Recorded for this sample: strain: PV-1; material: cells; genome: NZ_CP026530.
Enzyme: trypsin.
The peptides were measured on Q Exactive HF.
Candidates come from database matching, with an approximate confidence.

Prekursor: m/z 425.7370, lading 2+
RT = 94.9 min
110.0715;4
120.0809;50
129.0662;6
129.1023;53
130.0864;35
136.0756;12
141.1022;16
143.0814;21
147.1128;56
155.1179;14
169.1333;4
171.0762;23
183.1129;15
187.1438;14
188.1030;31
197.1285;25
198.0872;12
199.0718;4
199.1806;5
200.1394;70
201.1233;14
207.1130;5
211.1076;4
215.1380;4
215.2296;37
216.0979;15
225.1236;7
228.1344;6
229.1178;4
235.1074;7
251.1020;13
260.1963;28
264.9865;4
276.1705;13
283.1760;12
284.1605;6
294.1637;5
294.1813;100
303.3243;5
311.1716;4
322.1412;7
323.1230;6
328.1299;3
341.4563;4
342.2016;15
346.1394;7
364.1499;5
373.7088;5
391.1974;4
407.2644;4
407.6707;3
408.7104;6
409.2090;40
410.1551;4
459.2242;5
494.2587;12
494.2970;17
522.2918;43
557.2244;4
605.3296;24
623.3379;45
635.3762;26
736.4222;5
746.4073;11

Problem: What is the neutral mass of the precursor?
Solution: Mass (neutral) 849.459 Da, computed as (m/z − 1.00728) × 2.

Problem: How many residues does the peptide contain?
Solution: It contains 7 residues.

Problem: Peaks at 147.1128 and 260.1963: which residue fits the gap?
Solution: The gap amounts to 113.0835; the matching residue is leucine or isoleucine (L/I) at residue mass 113.0841.

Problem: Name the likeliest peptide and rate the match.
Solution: {"NIESFLK": "secure"}

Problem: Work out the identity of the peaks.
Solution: imm F at 120.0809; y1-H2O at 129.1023; y1-NH3 at 130.0864; y1 at 147.1128; a2 at 200.1394; b2-NH3 at 211.1076; b2 at 228.1344; y2 at 260.1963; int ESF-H2O at 346.1394; int ESF at 364.1499; y3 at 407.2644; y4 at 494.2970; y5-H2O at 605.3296; y5 at 623.3379; y6 at 736.4222

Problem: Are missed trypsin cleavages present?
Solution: Zero missed sites.

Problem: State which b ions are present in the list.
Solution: b2.

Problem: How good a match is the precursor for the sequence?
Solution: Compared with the calculated m/z (425.7371), the error amounts to -0.2 ppm.

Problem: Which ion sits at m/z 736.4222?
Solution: m/z 736.4222: y6, the last 6 residues (IESFLK), charge 1+.